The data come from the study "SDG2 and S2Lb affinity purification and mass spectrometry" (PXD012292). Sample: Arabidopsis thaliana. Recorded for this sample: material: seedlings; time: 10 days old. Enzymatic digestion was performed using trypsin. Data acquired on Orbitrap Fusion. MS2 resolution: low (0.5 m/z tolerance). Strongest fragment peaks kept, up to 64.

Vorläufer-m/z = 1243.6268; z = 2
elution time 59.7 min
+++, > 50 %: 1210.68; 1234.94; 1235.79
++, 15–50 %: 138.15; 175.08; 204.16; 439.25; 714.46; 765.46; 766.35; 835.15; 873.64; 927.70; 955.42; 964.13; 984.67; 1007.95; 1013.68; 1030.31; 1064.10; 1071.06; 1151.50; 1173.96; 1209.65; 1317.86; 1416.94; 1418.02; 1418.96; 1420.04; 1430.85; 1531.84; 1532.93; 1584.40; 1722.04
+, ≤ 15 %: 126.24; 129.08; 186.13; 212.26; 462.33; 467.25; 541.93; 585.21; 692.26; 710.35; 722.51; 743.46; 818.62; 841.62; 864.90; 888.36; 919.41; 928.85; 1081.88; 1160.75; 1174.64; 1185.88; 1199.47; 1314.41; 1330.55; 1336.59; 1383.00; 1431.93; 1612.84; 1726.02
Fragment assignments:
- y1, 175.08
- b2, 186.13
- y3, 439.25
- b4, 462.33
- b7-H2O, 743.46
- y6, 765.46
- y6 13C, 766.35
- b8, 818.62
- y15(2+), 835.15
- b9, 955.42
- b11-H2O or y21(2+), 1151.50
- precursor-H2O(2+), 1234.94
- y12, 1317.86
- y13, 1430.85
- y13 13C, 1431.93
- y14, 1531.84
- y14 13C, 1532.93
- b17, 1722.04
- y16, 1726.02
Putative peptide: GQFEVSLGHTIASHAADNLVYTR
Certainty: fairly confident
Formula: C109H168N32O35
Calculated mass: 2485.2350 Da
Precursor error: +1.6 ppm
Intensity explained: 32%
Cleavages seen: 10 of 22
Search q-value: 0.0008
Observed mass: 2485.239 Da
Stretches of unproven order: G1-Q2, F3-E4, V5-L7, A12-D17, N18-V20, Y21-T22